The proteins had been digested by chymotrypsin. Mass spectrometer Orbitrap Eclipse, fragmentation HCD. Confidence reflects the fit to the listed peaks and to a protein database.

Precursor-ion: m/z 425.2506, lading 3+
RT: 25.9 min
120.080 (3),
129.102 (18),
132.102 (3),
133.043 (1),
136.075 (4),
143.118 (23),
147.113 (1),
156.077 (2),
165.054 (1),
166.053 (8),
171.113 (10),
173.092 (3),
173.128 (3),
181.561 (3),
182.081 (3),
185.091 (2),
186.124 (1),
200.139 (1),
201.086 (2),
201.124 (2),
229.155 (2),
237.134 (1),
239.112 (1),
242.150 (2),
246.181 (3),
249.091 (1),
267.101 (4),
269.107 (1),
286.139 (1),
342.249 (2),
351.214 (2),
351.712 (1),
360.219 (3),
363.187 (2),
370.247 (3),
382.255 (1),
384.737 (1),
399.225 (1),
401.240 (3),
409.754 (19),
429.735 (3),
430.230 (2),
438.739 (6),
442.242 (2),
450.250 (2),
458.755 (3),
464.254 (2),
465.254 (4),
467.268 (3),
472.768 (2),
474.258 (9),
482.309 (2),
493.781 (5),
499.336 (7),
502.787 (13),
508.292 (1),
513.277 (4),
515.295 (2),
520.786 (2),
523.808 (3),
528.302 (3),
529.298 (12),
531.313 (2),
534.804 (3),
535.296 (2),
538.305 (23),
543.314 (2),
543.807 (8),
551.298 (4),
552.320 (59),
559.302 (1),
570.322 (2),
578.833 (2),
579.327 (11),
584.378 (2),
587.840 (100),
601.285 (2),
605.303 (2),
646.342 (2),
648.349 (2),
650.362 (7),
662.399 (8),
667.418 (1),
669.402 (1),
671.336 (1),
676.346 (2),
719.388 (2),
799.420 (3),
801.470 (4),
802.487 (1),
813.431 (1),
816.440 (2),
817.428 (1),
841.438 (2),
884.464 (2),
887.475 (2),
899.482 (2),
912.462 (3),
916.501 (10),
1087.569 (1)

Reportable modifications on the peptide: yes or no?
None to report.

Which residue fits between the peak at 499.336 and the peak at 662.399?
That is a gap of 163.063, so it matches tyrosine (Y) (residue mass 163.063).

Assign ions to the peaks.
246.181 y2 | 499.336 y4 | 662.399 y5 | 409.754 y6++ | 467.268 y7++ | 523.808 y8++ | 552.320 y9++ | 587.840 y10++ | 171.113 b2 | 578.833 b10++ | 229.155 y2-NH3 | 482.309 y4-NH3 | 801.470 y6-NH3 | 401.240 y6-NH3++ | 916.501 y7-NH3 | 458.755 y7-NH3++ | 515.295 y8-NH3++ | 543.314 y9-H2O++ | 543.807 y9-NH3++ | 579.327 y10-NH3++ | 570.322 b10-NH3++ | 143.118 a2 | 200.139 a3 | 242.150 int AGI | 286.139 int GID | 382.255 int PRK | 442.242 int GIDR | 136.075 immonium Y

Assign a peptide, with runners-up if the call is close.
* VAGIDRYPRKV 0.99

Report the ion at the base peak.
You are looking at y10++ at m/z 587.840, which corresponds to the last 10 residues (AGIDRYPRKV), charge 2+.

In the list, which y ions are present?
y2, y4, y5, y6, y7, y8, y9 and y10.